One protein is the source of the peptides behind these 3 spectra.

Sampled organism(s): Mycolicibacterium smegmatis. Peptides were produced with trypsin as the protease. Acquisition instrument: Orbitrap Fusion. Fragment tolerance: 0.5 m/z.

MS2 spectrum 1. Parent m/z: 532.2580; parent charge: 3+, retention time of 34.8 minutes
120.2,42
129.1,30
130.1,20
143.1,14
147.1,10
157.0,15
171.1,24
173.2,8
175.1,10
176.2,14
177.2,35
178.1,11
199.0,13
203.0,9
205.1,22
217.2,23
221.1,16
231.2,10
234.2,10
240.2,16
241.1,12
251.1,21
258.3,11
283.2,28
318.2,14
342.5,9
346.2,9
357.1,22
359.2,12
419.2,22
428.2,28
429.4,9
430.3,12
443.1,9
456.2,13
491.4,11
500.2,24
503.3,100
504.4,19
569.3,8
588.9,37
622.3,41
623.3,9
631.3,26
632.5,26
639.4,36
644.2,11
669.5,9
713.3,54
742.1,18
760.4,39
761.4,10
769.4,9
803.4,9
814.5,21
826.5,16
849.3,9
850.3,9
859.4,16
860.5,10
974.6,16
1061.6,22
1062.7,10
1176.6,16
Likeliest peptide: LGFTDSDVEKPGSDK [0.99]
Identified fragments:
120.2,F immonium
129.1,y1-18
143.1,a2
147.1,y1
171.1,b2
175.1,y3^2
318.2,b3
419.2,b4
430.3,y8^2
503.3,y5
504.4,y5+i
588.9,y11^2
631.3,y6
639.4,y12^2
713.3,y13^2
760.4,y7
761.4,y7+i
859.4,y8
860.5,y8+i
974.6,y9
1061.6,y10
1062.7,y10+i
1176.6,y11

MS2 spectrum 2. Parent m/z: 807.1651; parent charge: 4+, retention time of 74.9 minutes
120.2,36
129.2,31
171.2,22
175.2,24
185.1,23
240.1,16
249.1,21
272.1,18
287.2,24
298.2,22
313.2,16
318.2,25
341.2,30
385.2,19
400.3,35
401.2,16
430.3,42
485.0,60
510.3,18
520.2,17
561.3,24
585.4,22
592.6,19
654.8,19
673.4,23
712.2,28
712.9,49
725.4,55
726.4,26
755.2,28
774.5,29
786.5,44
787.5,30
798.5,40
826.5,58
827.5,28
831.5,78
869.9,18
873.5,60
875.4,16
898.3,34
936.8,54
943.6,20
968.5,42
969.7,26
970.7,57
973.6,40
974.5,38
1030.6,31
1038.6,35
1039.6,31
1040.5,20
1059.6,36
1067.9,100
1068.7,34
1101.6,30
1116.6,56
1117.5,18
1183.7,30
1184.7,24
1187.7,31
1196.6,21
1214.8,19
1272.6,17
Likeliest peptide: LGFTDSDVEKPGSDKLIDAVVAHGTAGDIAAR [0.99]
Identified fragments:
120.2,F immonium
171.2,b2
175.2,y1
318.2,b3
430.3,y4
485.0,y10^2
520.2,y11^2
673.4,y7
755.2,y23^3
774.5,y8
831.5,y9
898.3,y27^3
936.8,y28^3
968.5,y10
969.7,y10+i
1038.6,y31^3
1067.9,y22^2

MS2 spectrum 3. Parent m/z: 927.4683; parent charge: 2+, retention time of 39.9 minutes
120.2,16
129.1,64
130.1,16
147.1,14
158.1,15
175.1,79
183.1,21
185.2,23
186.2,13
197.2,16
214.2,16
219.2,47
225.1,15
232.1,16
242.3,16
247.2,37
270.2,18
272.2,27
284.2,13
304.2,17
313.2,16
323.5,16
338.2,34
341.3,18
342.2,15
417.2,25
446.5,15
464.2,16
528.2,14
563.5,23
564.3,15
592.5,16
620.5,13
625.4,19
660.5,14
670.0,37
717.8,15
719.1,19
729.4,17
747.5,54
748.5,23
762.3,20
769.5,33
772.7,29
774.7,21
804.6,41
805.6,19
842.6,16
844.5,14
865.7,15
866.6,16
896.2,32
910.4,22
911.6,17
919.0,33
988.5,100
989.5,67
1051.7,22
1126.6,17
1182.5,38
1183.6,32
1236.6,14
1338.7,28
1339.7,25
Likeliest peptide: FVLGVGVGHPEHTGEYR [0.99]
Identified fragments:
158.1,y1-17
175.1,y1
219.2,a2
247.2,b2
338.2,y2
417.2,b4
563.5,y9^2
625.4,y5
670.0,y12^2
729.4,b8
762.3,y6
804.6,y15^2
866.6,b9
988.5,y8
989.5,y8+i
1182.5,y10
1183.6,y10+i
1338.7,y12
1339.7,y12+i

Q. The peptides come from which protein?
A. Luciferase-like domain-containing protein (MSMEG_1513, A0QSK7).

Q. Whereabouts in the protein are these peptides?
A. FVLGVGVGHPEHTGEYR (93-109), LGFTDSDVEKPGSDK (214-228), LGFTDSDVEKPGSDKLIDAVVAHGTAGDIAAR (214-245).

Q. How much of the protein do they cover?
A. 17% of the protein: 49 of 283 residues.